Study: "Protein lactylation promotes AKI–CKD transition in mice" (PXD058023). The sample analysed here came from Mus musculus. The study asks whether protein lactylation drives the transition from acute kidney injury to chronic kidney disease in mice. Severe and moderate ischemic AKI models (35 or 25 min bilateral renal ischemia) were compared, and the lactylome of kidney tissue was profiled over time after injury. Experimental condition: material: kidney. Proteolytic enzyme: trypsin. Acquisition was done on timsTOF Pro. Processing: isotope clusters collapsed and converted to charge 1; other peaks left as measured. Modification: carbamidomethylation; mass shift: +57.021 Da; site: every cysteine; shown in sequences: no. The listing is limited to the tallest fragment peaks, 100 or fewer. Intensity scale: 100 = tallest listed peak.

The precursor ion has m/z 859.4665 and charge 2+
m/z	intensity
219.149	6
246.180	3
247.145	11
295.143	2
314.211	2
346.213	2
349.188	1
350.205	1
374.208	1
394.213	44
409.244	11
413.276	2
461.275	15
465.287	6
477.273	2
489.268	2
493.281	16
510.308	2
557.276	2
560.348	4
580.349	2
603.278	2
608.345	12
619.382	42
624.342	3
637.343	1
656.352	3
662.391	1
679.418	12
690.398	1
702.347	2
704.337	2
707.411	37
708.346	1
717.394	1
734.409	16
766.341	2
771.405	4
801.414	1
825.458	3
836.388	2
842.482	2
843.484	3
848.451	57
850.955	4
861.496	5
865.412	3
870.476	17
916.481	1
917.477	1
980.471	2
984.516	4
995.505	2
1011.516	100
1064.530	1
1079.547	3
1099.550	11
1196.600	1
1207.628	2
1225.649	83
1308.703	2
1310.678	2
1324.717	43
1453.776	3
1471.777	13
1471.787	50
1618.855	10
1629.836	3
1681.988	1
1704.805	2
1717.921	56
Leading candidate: VFFVK(hib)YNDPIYVK (strong, 90%)
Formula: C86H124N16O21
Precursor error: +3.3 ppm
Share of listed intensity explained: 89%
Backbone bonds with an ion: 11 of 12
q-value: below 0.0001
Neutral mass: 1716.918 Da
What each peak is: a2+ = 219.15 | y2+ = 246.18 | b2+ = 247.15 | int(FF) = 295.14 | int(PIY) = 374.21 | b3+ = 394.21 | y3+ = 409.24 | int(FVK(hib)) = 461.28 | a4+ = 465.29 | int(VK(hib)Y) = 477.27 | b4+ = 493.28 | int(FFVK(hib)) = 608.35 | y5+ = 619.38 | int(FVK(hib)Y) = 624.34 | a5+ = 679.42 | b5+ = 707.41 | y6+ = 734.41 | y12-NH3++ = 801.41 | a6+ = 842.48 | y7+ = 848.45 | parent-NH3++ = 850.96 | b6+ = 870.48 | b7+ = 984.52 | y8+ = 1011.52 | b8+ = 1099.55 | b9+ = 1196.60 | y9-H2O+ = 1207.63 | y9+ = 1225.65 | y10+ = 1324.72 | y11-H2O+ = 1453.78 | y11+ = 1471.79 | y12+ = 1618.86 | parent+ = 1717.92